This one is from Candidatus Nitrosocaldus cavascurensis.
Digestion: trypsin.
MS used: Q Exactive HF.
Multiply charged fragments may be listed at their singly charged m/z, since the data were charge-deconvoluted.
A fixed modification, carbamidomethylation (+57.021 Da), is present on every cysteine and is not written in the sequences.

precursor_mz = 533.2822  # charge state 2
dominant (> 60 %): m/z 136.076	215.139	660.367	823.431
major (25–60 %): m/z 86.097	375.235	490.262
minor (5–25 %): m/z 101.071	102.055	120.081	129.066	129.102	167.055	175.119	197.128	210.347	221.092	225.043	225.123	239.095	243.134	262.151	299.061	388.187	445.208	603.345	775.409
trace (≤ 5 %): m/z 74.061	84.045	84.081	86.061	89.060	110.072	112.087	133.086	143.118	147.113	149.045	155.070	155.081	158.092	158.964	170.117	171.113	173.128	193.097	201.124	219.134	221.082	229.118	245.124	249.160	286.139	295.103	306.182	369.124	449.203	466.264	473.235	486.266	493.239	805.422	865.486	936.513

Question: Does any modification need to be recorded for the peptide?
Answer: No modification to report.

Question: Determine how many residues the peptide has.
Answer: Peptide length = 9 residues.

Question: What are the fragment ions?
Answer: 175.119 (y_1 +R), 262.151 (y_2 +S), 375.235 (y_3 +L), 490.262 (y_4 +D), 603.345 (y_5 +I), 660.367 (y_6 +G), 823.431 (y_7 +Y), 936.513 (y_8 +I), 243.134 (b_2 +EI), 158.092 (y_1-NH3), 245.124 (y_2-NH3), 473.235 (y_4-NH3), 805.422 (y_7-H2O), 225.123 (b_2-H2O), 388.187 (b_3-H2O), 445.208 (b_4-H2O), 102.055 (a_1), 215.139 (a_2), 143.118 (int GI-CO), 171.113 (int GI), 173.128 (int LS-CO), 193.097 (int YG-CO), 201.124 (int LS), 221.092 (int YG), 229.118 (int ID), 286.139 (int GID), 449.203 (int YGID), 84.045 (Imm-E-H2O), 86.097 (Imm-L/I), 112.087 (Imm-R-NH3), 136.076 (Imm-Y)

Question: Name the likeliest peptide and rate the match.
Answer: EIYGIDLSR
P(correct): 99%
Next best: n/a